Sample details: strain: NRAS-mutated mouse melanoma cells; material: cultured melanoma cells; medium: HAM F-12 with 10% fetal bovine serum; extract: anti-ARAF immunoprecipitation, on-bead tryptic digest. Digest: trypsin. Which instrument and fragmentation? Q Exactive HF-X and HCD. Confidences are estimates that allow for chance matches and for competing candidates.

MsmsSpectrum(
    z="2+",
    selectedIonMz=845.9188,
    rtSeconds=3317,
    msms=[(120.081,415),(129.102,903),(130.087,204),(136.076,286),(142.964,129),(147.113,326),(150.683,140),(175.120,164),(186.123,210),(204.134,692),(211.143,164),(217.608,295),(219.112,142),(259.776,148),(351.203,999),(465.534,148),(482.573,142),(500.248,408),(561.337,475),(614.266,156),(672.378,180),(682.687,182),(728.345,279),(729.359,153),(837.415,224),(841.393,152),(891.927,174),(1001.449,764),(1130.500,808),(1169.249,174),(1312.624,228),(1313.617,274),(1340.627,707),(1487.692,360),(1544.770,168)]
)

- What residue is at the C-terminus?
  Lysine (K).

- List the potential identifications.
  {"RDLDVEGTDEPIFGK": "confident, 99%"}

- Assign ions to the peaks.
  imm(F) = 120.081 | y1-H2O = 129.102 | y1-NH3 = 130.087 | y1 = 147.113 | y2-H2O = 186.123 | y2 = 204.134 | PI internal = 211.143 | y3 = 351.203 | b4 = 500.248 | y5 = 561.337 | b11++ = 614.266 | y6-H2O = 672.378 | b6 = 728.345 | precursor-NH3++ = 837.415 | b9 = 1001.449 | b10 = 1130.500 | b12 = 1340.627 | b13 = 1487.692